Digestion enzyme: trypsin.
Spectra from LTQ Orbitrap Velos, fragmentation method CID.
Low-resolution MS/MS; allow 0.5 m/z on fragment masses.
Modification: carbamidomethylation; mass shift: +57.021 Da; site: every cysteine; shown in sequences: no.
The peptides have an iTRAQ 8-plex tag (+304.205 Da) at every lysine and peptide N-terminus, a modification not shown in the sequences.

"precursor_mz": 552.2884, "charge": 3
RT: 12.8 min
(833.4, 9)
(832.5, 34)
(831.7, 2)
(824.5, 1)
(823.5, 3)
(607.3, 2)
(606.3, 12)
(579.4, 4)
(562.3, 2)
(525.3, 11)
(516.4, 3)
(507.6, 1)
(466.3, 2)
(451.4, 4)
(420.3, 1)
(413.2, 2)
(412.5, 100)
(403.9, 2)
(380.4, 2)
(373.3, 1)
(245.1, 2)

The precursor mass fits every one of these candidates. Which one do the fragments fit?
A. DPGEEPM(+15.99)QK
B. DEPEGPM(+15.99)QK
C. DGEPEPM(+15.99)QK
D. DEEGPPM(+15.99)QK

C
Matched b and y ions per candidate: 6 for A, 6 for B, 8 for C and 6 for D.

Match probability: 0.99
Peak identities:
ion	m/z
y(4)(2+)	412.5
b(1)	420.3
y(1)	451.4
y(6)-H2O(2+)	516.4
y(6)(2+)	525.3
y(2)	579.4
b(3)	606.3
b(3) 13C	607.3
y(4)	823.5
y(4) 13C	824.5
b(5)	832.5
b(5) 13C	833.4